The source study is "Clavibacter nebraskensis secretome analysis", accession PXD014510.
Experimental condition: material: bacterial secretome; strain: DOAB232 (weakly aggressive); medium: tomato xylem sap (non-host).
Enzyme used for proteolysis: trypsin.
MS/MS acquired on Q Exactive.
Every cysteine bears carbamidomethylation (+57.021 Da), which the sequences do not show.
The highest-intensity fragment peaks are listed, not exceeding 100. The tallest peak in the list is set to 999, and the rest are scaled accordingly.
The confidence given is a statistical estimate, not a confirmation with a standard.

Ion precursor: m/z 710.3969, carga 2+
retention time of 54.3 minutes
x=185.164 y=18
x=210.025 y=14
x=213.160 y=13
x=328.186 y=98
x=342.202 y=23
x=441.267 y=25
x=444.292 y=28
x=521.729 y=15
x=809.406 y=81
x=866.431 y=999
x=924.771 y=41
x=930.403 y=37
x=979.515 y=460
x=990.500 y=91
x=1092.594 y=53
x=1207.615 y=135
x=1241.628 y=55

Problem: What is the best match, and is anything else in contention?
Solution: VLDLLGSYDVVAR, 99%

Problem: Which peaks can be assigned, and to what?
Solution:
- 866.431: y8
- 979.515: y9
- 1207.615: y11
- 328.186: b3
- 809.406: y7
- 1092.594: y10
- 444.292: y4
- 441.267: b4
- 342.202: LDL internal
- 185.164: a2
- 213.160: b2

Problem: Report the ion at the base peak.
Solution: m/z 866.431 is due to y8, that is, the last 8 residues (GSYDVVAR), charge 1+.